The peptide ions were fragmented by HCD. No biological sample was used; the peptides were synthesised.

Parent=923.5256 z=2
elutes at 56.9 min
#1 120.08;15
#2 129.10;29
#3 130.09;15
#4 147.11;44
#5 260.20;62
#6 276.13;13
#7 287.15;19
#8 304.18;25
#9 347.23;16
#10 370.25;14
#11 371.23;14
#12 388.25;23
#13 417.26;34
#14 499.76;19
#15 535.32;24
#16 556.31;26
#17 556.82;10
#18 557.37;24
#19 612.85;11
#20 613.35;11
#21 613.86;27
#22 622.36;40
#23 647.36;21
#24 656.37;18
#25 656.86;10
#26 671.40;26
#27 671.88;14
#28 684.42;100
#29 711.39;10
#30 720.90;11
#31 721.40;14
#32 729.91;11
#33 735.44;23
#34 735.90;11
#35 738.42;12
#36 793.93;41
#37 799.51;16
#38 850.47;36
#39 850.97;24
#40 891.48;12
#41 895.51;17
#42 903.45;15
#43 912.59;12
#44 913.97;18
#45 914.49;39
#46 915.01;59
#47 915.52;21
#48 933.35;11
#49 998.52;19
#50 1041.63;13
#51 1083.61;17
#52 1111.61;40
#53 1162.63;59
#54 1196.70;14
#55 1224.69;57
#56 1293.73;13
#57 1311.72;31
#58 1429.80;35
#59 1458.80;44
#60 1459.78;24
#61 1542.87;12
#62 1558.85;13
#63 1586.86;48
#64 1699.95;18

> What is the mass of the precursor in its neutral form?
A neutral mass of 1845.037 Da follows from (m/z − 1.00728) × 2.

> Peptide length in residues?
Residues: 16.

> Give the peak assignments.
ion	m/z
y1	147.11
y2	260.20
y3	388.25
y4	535.32
y5	622.36
y6	735.44
y10	1162.63
y13	1429.80
y14	1542.87
b2	304.18
b3	417.26
b6	684.42
b9	998.52
b9 2+	499.76
b10	1111.61
b10 2+	556.31
b11	1224.69
b11 2+	612.85
b12	1311.72
b12 2+	656.37
b13	1458.80
b13 2+	729.91
b14	1586.86
b14 2+	793.93
b15	1699.95
b15 2+	850.47
y1-H2O	129.10
y1-NH3	130.09
y3-H2O	370.25
y3-NH3	371.23
b2-NH3	287.15
b12-H2O	1293.73
b12-H2O 2+	647.36
b13-H2O 2+	720.90
b13-NH3 2+	721.40
a10	1083.61
a11	1196.70
a14	1558.85
parent-NH3 2+	915.01
int FQ	276.13
immonium F	120.08
b11 2+ isotope	613.35

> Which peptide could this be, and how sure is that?
FRIPGLPGC[Carbamidomethyl]ILSFQLK, 99%

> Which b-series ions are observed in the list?
b2, b3, b6, b9, b10, b11, b12, b13, b14 and b15.

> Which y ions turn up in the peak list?
y1, y2, y3, y4, y5, y6, y10, y13 and y14.

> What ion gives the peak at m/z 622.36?
The peak at m/z 622.36 is y5: the last 5 residues (SFQLK), charge 1+.

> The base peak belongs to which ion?
For m/z 684.42, the assignment is b6: the first 6 residues (FRIPGL), charge 1+.